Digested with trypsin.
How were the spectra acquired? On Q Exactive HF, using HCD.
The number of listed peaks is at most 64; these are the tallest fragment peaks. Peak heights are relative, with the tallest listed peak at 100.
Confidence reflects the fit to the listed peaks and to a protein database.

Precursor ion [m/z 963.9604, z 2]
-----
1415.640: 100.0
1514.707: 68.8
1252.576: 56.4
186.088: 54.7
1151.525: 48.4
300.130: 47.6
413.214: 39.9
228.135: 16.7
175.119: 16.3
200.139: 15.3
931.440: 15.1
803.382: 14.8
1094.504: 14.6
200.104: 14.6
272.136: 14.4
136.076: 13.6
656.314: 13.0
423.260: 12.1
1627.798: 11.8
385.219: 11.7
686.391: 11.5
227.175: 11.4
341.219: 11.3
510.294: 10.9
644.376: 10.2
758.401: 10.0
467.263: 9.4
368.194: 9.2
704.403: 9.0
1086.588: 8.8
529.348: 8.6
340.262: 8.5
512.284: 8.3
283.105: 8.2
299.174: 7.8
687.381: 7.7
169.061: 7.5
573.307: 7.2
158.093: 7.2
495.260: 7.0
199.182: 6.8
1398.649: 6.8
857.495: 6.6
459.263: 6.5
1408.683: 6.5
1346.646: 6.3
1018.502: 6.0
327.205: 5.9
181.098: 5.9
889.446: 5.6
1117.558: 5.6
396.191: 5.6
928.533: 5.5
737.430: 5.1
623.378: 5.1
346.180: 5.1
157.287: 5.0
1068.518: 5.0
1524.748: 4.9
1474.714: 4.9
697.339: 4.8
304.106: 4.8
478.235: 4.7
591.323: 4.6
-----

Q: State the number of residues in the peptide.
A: Length: 16 residues.

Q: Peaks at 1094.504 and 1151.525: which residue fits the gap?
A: The residue mass of glycine (G) is 57.021, which matches the gap of 57.021.

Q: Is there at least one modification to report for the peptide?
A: None to report.

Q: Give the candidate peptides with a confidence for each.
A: NANIVYTGYQFGNYFR
Conf.: 0.99
Alternatives: none found

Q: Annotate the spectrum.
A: y1 at 175.119, y5 at 656.314, y6 at 803.382, y7 at 931.440, y8 at 1094.504, y9 at 1151.525, y10 at 1252.576, y11 at 1415.640, y12 at 1514.707, y13 at 1627.798, b2 at 186.088, b3 at 300.130, b4 at 413.214, b5 at 512.284, b2-17 at 169.061, b3-17 at 283.105, b4-17 at 396.191, b5-17 at 495.260, a2 at 158.093, a3 at 272.136, a4 at 385.219, internal NI-28 at 200.139, internal NI at 228.135, internal ANI at 299.174, internal NIV at 327.205, immonium Y at 136.076

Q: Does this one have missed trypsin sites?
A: It has none.

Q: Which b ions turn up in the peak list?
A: b2, b3, b4 and b5.